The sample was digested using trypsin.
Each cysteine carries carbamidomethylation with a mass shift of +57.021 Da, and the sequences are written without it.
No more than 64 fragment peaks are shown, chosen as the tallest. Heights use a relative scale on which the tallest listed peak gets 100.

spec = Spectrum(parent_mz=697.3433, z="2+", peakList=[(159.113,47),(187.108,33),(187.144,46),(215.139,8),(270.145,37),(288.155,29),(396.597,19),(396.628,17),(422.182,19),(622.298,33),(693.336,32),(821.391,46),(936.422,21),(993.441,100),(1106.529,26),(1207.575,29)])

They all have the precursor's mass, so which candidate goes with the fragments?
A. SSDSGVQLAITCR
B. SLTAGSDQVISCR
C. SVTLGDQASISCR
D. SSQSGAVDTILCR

Answer: C
Per candidate, the matched b and y ions number 0 for A, 1 for B, 10 for C and 0 for D.

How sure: 0.99
Identified fragments:
* 159.113 = a2
* 187.108 = b2
* 187.144 = int. TL-28
* 215.139 = int. TL
* 270.145 = b3-18
* 288.155 = b3
* 422.182 = y3
* 622.298 = y5
* 693.336 = y6
* 821.391 = y7
* 936.422 = y8
* 993.441 = y9
* 1106.529 = y10
* 1207.575 = y11